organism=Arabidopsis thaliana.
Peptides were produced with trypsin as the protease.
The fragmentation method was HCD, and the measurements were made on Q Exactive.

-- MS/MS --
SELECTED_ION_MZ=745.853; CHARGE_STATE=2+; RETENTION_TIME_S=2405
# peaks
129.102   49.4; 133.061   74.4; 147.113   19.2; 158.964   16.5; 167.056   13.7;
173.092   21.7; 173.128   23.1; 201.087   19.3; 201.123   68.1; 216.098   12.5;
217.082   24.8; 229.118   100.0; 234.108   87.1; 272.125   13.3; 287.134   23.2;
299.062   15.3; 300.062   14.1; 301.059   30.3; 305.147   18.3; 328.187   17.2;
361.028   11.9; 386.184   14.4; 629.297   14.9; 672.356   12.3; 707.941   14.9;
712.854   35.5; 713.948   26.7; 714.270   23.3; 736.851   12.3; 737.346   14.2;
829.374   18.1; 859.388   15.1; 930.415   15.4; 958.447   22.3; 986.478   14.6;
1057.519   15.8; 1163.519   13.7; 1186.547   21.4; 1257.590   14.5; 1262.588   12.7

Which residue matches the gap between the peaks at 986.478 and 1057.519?
A gap of 71.041 fits alanine (A), residue mass 71.037.

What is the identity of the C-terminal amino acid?
Asparagine, i.e. N.

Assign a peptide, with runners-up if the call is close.
  VEVTKDEGQAEATN, 0.99

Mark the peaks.
133.06 is y1, 173.09 is int(AT), 201.09 is int(AE), 201.12 is a2, 216.10 is y2-H2O, 217.08 is y2-NH3, 229.12 is b2, 234.11 is y2, 272.13 is int(AEA), 287.13 is y3-H2O, 305.15 is y3, 328.19 is b3, 629.30 is b12^2+, 672.36 is b6, 736.85 is prec-H2O^2+, 737.35 is prec-NH3^2+, 986.48 is b9, 1057.52 is b10, 1163.52 is y11, 1186.55 is b11, 1257.59 is b12, 1262.59 is y12

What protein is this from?
DEK domain-containing chromatin-associated protein 3 (DEK3, Q9SUA1), residues 90 to 103 (other genes whose proteins hold it: 4).

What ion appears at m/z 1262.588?
The ion y12 gives the peak at m/z 1262.588; it corresponds to the last 12 residues (VTKDEGQAEATN), charge 1+.

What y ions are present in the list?
y1, y2, y3, y11 and y12.